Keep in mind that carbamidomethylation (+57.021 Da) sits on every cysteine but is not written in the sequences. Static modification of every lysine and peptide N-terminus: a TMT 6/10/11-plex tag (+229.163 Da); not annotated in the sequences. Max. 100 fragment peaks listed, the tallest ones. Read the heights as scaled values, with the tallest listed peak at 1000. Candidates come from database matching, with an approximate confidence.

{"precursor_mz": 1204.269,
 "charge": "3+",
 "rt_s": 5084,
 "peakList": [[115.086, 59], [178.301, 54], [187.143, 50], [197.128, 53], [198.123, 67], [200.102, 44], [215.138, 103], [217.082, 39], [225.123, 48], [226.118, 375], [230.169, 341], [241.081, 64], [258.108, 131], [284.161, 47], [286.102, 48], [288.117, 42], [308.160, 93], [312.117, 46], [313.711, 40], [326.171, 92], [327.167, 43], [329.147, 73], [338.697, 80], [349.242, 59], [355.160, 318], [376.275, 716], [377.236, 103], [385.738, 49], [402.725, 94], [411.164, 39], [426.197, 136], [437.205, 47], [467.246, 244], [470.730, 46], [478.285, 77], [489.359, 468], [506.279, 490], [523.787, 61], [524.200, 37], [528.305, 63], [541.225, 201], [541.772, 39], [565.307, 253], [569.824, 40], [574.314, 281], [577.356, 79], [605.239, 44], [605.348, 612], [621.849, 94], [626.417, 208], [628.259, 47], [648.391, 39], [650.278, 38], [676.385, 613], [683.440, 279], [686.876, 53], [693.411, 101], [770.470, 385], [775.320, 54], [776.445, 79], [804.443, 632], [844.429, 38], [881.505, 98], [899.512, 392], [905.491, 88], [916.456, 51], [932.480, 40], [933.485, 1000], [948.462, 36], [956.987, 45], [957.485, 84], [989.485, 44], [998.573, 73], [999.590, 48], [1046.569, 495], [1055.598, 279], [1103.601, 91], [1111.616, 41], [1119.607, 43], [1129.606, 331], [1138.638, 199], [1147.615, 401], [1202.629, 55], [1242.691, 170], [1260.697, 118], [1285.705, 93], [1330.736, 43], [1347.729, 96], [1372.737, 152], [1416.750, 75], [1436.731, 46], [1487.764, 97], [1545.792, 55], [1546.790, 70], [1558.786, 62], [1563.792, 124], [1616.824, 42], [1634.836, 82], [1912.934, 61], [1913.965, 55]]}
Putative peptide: FEVAQELTLSSEAPQEADSFM[+15.9949]GVESGHIK (high)
PTMs: oxidation on M21
Theoretical neutral mass: 3609.7914 Da
Intensity explained: 80%
Source protein: Microtubule-associated protein 2 (Map2, P20357)
Organism: Mus musculus
Precursor neutral mass: 3609.785 Da
Order not fixed by the main ion series: S11-E12, P14-D18, S19-F20
Fragment matches:
ion	m/z
internal LT-CO	187.143
internal LT-H2O	197.128
internal PQ-CO	198.123
internal AQ	200.102
internal LT	215.138
internal SE	217.082
internal PQ	226.118
cleaved tag	230.169
internal QE	258.108
internal SEA	288.117
y(3)++	313.711
internal AQE	329.147
a(1)	349.242
internal PQE	355.160
y(1)	376.275
b(1)	377.236
y(5)++	385.738
internal ESGH	411.164
internal EAPQ	426.197
a(2)	478.285
y(2)	489.359
b(2)	506.279
y(8)++	528.305
internal PQEAD	541.225
a(3)	577.356
b(3)	605.348
y(3)	626.417
internal PQEADS	628.259
a(4)	648.391
b(4)	676.385
y(4)	683.440
y(5)	770.470
a(5)	776.445
b(5)	804.443
y(6)-H2O	881.505
y(6)	899.512
a(6)	905.491
b(6)-NH3	916.456
b(6)	933.485
y(7)	998.573
b(7)	1046.569
y(8)	1055.598
b(8)-H2O	1129.606
y(9)-CH4SO	1138.638
b(8)	1147.615
y(9)	1202.629
b(9)-H2O	1242.691
b(9)	1260.697
y(10)-CH4SO	1285.705
b(10)	1347.729
y(11)-CH4SO	1372.737
b(11)-H2O	1416.750
y(11)	1436.731
y(12)-CH4SO	1487.764
b(12)-H2O	1545.792
b(12)-NH3	1546.790
b(12)	1563.792
b(13)-H2O	1616.824
b(13)	1634.836

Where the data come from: Species in the dataset: Homo sapiens and Mus musculus. Proteolysis: trypsin. Fragmented by HCD.